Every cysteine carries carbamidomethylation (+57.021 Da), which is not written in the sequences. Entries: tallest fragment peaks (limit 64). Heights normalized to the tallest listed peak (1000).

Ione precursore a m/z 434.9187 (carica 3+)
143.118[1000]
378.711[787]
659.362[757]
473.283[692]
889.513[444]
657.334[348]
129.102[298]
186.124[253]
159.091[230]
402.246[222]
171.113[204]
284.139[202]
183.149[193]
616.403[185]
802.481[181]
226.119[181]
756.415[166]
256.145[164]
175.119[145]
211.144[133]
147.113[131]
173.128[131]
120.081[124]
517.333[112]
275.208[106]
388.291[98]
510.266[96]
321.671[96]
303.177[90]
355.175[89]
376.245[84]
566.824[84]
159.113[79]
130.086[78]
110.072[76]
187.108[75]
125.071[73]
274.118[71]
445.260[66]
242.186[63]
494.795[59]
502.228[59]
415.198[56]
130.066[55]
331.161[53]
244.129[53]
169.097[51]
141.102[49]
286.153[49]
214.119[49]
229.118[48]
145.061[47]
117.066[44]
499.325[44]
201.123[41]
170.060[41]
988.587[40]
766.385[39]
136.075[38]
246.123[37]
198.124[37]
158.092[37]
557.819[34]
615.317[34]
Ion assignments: 129.102: y1-H2O; 130.086: y1-NH3; 143.118: a2; 147.113: y1; 159.091: imm. W; 171.113: b2; 226.119: internal VGS-H2O; 244.129: internal VGS; 275.208: y2; 331.161: internal GSVS; 388.291: y3; 415.198: internal WVE; 445.260: y7++; 494.795: y8++; 499.325: y4-H2O; 502.228: internal SWVE; 517.333: y4; 557.819: y10-H2O++; 566.824: y10++; 616.403: y5; 802.481: y6; 889.513: y7; 988.587: y8
Peptide: AVGSVSWVELKK, near certain, 99%
Modifications: none; Chemical formula: C60H99N15O17; Share of listed intensity explained: 39%; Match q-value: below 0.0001; Neutral mass: 1301.734 Da; Order taken from the database: A1-V2, G3-S4
Another precursor seems to contribute: LPWAVAGR (2+), giving 175.119: y1; 211.144: b2; 303.177: y3; 402.246: y4; 473.283: y5; 659.362: y6; 756.415: y7

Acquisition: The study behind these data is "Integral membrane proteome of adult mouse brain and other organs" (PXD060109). Species: Mus musculus. The protein sample was treated with trypsin for digestion.